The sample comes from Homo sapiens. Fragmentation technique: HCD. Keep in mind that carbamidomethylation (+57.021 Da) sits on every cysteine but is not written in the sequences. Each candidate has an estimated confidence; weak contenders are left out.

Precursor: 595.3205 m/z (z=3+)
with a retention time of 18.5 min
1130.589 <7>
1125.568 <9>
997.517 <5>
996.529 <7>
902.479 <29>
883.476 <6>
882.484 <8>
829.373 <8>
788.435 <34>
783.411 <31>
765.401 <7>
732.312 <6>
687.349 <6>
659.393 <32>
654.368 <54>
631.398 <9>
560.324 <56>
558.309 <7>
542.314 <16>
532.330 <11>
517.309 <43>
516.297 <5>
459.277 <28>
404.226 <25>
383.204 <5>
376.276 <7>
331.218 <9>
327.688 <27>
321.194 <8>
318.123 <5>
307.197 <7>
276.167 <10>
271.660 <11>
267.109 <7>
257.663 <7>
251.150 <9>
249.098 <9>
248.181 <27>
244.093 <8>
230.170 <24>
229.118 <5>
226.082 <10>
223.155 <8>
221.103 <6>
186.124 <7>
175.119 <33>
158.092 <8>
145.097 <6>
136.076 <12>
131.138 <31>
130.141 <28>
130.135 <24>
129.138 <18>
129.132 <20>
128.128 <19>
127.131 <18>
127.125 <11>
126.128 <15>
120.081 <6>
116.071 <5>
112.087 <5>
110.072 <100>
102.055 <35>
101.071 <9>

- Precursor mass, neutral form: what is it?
  In daltons, 1782.940, from (m/z − 1.00728) × 3.

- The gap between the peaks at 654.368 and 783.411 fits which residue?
  Taking the difference yields 129.043, in agreement with glutamate (E), residue mass 129.043.

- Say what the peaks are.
  imm(Q) 101.07, imm(E) 102.06, imm(H) 110.07, imm(R-NH3) 112.09, y1-NH3 158.09, y1 175.12, y2 276.17, y5(2+) 327.69, y6-H2O(2+) 383.20, y3 404.23, y4 517.31, y5 654.37, y6-H2O 765.40, y6 783.41, y7 882.48, y8 996.53, y9 1125.57

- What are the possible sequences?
  - TKTQTVENVEHLQTR (confidence 0.90)

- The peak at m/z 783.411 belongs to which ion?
  m/z 783.411 is assigned as y6, that is, the last 6 residues (EHLQTR), charge 1+.

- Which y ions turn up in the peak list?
  y1, y2, y3, y4, y5, y6, y7, y8 and y9.

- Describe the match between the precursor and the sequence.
  From the calculated m/z, 595.3148, an error of +9.7 ppm follows.